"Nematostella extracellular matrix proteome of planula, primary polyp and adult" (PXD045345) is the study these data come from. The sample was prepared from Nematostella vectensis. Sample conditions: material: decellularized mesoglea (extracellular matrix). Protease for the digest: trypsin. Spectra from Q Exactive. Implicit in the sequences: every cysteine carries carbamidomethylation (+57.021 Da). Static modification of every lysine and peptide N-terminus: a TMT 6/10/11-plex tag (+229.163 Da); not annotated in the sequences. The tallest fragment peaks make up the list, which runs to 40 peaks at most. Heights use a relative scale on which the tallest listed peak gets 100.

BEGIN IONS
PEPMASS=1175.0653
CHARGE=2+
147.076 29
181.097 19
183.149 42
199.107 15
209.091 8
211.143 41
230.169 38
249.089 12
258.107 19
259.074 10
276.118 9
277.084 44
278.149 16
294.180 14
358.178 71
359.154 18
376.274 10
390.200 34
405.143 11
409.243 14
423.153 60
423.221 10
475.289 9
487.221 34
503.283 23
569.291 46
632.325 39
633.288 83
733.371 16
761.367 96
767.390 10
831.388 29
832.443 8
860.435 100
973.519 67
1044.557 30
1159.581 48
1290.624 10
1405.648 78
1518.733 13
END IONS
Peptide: CIEEVLADMDIPTPIM[Oxidation]EQ
Match confidence: firm, 99%
Modifications: oxidation on M16
Precursor error: +0.3 ppm
Matched intensity: 95%
Bonds covered: 15 of 17
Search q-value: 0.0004
Protein's organism: Nematostella vectensis
Fragment assignments:
- 147.076: y1
- 181.097: internal-PT-18
- 183.149: internal-IP-28
- 199.107: internal-PT
- 211.143: internal-IP
- 230.169: intact tag
- 249.089: internal-M[Oxidation]E-28
- 258.107: y2-18
- 259.074: internal-M[Oxidation]E-18
- 276.118: y2
- 277.084: internal-M[Oxidation]E
- 358.178: internal-PIM[Oxidation]
- 359.154: y3-64
- 390.200: b1
- 405.143: y3-18
- 409.243: internal-IPTP
- 423.153: y3
- 475.289: a2
- 487.221: internal-PIM[Oxidation]E
- 503.283: b2
- 569.291: y5-64
- 632.325: b3
- 633.288: y5
- 733.371: a4
- 761.367: b4
- 767.390: y7-64
- 831.388: y7
- 832.443: a5
- 860.435: b5
- 973.519: b6
- 1044.557: b7
- 1159.581: b8
- 1290.624: b9
- 1405.648: b10
- 1518.733: b11